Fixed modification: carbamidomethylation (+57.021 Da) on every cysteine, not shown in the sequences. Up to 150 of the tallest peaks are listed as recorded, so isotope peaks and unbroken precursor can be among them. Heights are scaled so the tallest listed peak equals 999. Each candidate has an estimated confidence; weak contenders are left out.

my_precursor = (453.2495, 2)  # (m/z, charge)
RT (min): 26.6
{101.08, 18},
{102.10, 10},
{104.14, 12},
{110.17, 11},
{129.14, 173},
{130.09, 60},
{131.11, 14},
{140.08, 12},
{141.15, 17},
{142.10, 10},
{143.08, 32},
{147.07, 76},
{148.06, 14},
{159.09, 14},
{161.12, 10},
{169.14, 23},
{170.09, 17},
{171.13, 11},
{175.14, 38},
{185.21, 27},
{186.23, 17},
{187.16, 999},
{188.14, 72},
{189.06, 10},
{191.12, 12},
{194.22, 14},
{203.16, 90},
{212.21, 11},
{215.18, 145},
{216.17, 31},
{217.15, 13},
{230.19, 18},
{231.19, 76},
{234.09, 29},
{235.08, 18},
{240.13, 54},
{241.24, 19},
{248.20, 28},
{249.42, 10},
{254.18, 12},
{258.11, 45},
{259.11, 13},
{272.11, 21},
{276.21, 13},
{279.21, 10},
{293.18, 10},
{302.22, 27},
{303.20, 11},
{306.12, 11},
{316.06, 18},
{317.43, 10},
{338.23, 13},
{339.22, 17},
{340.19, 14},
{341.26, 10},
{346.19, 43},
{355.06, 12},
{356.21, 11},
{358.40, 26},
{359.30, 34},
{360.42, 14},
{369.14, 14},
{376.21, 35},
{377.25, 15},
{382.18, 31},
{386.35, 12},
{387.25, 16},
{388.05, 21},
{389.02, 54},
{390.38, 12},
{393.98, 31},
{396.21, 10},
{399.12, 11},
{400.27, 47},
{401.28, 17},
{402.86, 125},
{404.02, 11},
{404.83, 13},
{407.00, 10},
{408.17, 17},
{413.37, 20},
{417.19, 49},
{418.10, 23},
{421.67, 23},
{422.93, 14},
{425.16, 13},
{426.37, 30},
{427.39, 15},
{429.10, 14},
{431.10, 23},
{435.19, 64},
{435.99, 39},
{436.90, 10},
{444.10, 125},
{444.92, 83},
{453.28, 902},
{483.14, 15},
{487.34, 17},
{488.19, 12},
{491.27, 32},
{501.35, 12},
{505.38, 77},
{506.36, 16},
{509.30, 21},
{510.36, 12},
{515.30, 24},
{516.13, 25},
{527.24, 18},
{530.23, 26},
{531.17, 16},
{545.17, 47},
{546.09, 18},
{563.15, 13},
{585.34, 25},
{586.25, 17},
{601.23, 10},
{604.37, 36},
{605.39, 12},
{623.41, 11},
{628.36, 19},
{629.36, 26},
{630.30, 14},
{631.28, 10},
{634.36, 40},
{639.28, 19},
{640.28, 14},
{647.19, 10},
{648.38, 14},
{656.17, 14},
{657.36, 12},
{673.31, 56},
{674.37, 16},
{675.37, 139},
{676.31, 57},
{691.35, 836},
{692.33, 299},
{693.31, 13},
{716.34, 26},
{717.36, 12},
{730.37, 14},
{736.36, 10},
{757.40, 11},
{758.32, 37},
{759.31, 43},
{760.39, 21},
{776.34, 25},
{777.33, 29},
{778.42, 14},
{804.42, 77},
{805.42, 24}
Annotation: 147.07 y1, 248.20 y2, 376.21 y3, 505.38 y4, 634.36 y5, 691.35 y6, 804.42 y7, 402.86 y7++, 215.18 b2, 272.11 b3, 530.23 b5, 759.31 b7, 129.14 y1-H2O, 673.31 y6-H2O, 187.16 a2, 444.10 precursor-H2O++, 506.36 y4 isotope, 674.37 y6-H2O isotope, 692.33 y6 isotope, 760.39 b7 isotope, 805.42 y7 isotope
Matches:
1. TLGEEKTK 99%
Modifications: none; Elemental formula: C38H68N10O15; Calculated monoisotopic mass: 904.4866 Da; Intensity explained: 46%; Bond coverage: 7 of 7; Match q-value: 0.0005; Protein: RNA-binding protein FXR1 (Fxr1, Q61584); Organism: Mus musculus

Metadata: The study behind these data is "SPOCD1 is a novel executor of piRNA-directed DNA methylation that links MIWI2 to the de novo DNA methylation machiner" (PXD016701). The sample was obtained from Mus musculus. enzyme=trypsin. The peptide ions were fragmented by HCD; the mass spectrometer was Orbitrap Fusion Lumos. Fragment tolerance: 0.5 m/z.